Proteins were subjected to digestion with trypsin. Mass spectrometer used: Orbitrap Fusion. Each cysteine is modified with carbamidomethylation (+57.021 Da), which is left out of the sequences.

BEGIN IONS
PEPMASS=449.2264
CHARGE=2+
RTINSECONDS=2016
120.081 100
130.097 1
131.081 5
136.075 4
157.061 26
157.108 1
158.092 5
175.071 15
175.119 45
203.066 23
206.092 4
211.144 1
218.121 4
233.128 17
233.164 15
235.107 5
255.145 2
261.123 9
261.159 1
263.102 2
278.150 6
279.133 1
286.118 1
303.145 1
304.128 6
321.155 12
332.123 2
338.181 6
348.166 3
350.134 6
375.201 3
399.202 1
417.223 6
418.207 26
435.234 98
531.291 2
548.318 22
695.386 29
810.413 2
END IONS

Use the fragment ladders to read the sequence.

The neutral mass calculated from the precursor m/z 449.2264 and charge 2+ is 896.438 Da.

y-ion series, C-terminus onward, starting at 19.018 (water plus a proton):
y1 175.119: +156.101 = R
y2 338.181: +163.062 = Y
y3 435.234: +97.053 = P
y4 548.318: +113.084 = L/I
y5 695.386: +147.068 = F
y6 810.413: +115.027 = D
How far from the last y ion to MH+? 87.03 = S

Here is the b series, read from the N-terminus and starting from a proton (1.007):
b2 203.066: +202.059 = a gap that fits A + M, or D + S (order open)
b3 350.134: +147.068 = F

Spectrum assigned to SDFIPYR (calc. 896.439 Da). Telling L from I takes more than these masses.

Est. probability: 99%
Matched peaks:
  175.12 y1
  338.18 y2
  435.23 y3
  548.32 y4
  695.39 y5
  810.41 y6
  203.07 b2
  350.13 b3
  157.11 y1-H2O
  158.09 y1-NH3
  321.16 y2-NH3
  417.22 y3-H2O
  418.21 y3-NH3
  531.29 y4-NH3
  332.12 b3-H2O
  175.07 a2
  211.14 internal IP
  233.13 internal PY-CO
  233.16 internal FI-CO
  235.11 internal DF-CO
  261.12 internal PY
  261.16 internal FI
  263.10 internal DF
  120.08 Imm-F
  136.08 Imm-Y